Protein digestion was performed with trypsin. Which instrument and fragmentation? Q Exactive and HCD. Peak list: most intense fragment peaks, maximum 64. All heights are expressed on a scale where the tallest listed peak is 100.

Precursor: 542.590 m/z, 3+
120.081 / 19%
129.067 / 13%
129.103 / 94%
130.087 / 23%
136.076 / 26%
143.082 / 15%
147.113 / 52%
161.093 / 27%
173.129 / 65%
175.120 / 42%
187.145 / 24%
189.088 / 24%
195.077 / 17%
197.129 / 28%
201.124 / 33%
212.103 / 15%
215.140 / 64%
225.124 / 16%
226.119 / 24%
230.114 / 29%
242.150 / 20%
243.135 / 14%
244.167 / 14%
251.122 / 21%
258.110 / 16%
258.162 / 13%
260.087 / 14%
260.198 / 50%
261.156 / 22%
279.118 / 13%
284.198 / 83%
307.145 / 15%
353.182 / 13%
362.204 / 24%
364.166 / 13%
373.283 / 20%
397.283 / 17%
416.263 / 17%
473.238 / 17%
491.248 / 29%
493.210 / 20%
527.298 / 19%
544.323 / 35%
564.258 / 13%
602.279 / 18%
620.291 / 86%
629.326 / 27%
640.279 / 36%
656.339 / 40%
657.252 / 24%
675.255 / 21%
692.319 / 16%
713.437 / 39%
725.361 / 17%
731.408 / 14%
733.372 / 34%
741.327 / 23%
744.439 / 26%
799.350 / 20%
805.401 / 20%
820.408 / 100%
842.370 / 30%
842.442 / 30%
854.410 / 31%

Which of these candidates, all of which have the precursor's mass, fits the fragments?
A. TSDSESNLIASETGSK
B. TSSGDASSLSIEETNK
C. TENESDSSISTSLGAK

The answer is B, TSSGDASSLSIEETNK. The b and y ions that match come to 2 for A, 8 for B and 1 for C.

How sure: high
Explained peaks: 147.113 (y1); 261.156 (y2); 362.204 (y3); 491.248 (y4); 620.291 (y5); 733.372 (y6); 820.408 (y7); 189.088 (b2); 129.103 (y1-H2O); 130.087 (y1-NH3); 473.238 (y4-H2O); 602.279 (y5-H2O); 258.110 (b3-H2O); 675.255 (b8-H2O); 161.093 (a2); 260.087 (internal SGD)